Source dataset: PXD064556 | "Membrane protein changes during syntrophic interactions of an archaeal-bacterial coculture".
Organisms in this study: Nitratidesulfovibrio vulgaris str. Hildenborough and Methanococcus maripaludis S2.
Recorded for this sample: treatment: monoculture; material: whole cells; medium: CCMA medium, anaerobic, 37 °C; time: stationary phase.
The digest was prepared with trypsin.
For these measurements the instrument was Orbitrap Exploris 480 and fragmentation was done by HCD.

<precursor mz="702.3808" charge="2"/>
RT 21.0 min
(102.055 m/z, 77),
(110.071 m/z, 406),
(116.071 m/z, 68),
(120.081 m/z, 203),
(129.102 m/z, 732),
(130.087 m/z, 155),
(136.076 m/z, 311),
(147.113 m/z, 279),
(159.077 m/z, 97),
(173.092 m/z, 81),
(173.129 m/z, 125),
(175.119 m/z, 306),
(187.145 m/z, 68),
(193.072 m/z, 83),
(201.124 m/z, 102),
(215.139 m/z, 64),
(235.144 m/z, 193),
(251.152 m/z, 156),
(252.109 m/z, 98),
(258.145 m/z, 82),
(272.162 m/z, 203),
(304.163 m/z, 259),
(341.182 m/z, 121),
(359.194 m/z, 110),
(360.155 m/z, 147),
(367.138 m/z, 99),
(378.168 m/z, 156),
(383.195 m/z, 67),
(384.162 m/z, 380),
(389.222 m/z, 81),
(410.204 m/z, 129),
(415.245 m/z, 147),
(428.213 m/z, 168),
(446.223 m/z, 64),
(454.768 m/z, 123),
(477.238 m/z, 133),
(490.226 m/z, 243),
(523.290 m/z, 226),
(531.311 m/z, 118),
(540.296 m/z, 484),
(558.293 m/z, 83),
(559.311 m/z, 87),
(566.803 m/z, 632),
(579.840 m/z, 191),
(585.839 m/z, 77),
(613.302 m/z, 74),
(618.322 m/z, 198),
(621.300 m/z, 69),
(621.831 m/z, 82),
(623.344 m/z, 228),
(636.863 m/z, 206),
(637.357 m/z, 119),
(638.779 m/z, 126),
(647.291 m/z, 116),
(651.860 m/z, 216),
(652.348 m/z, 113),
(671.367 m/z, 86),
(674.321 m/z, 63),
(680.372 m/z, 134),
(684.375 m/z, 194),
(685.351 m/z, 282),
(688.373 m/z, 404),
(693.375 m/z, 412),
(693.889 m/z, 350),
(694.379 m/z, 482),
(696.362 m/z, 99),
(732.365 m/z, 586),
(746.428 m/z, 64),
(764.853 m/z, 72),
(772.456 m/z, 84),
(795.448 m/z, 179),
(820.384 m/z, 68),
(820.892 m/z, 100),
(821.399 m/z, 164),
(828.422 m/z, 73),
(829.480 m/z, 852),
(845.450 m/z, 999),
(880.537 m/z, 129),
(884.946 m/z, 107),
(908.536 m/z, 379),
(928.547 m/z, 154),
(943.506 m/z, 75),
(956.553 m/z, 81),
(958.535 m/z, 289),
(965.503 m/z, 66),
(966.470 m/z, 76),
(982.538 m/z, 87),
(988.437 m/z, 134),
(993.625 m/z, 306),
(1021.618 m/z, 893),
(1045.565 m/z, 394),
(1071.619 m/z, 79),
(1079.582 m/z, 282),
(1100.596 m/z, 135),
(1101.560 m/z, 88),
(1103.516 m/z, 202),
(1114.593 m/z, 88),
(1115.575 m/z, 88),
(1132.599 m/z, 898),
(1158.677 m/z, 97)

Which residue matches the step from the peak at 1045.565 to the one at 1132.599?
The observed gap, 87.034, agrees with the residue mass of serine (S), 87.032.

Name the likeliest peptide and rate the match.
TGISSILNKGEER (very high, 99%)

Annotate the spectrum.
Imm-E at 102.055, b2 at 159.077, y1 at 175.119, GIS internal at 258.145, b3 at 272.162, y2 at 304.163, b4-H2O at 341.182, b4 at 359.194, b5-H2O at 428.213, b5 at 446.223, y4 at 490.226, y9^2 at 523.290, a6 at 531.311, y10-NH3^2 at 558.293, b6 at 559.311, y10^2 at 566.803, y5 at 618.322, y11^2 at 623.344, y12^2 at 651.860, precursor-H2O^2 at 693.375, y6 at 732.365, y7-NH3 at 828.422, y7 at 845.450, y8 at 958.535, y9 at 1045.565, b11 at 1100.596, y10-H2O at 1114.593, y10-NH3 at 1115.575, y10 at 1132.599